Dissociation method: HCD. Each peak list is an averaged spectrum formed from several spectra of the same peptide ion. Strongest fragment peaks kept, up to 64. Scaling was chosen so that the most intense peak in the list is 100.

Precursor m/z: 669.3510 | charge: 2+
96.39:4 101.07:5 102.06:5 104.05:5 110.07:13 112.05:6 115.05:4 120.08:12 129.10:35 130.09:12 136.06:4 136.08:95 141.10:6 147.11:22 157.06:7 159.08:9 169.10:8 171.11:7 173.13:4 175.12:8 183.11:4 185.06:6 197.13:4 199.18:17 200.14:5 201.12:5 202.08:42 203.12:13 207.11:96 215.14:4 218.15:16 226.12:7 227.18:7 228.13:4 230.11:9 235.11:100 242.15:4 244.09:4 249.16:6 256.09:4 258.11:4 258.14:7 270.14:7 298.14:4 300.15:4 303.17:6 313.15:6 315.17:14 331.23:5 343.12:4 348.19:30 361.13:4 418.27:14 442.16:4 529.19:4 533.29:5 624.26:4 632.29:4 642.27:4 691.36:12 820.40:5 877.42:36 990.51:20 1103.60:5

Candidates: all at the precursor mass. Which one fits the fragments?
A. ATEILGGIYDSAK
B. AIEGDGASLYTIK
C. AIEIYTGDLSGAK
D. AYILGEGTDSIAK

D, sequence AYILGEGTDSIAK.

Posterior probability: 99%
Annotated peaks: 147.11 y1+, 218.15 y2+, 331.23 y3+, 418.27 y4+, 533.29 y5+, 691.36 y7+, 820.40 y8+, 877.42 y9+, 990.51 y10+, 1103.60 y11+, 235.11 b2+, 348.19 b3+, 129.10 y1-H2O+, 130.09 y1-NH3+, 200.14 y2-H2O+, 201.12 y2-NH3+, 207.11 a2+, 159.08 internal GT, 171.11 internal LG, 199.18 internal IL-CO, 227.18 internal IL, 244.09 internal GEG, 300.15 internal LGE, 361.13 internal GTDS, 102.06 immonium E, 136.08 immonium Y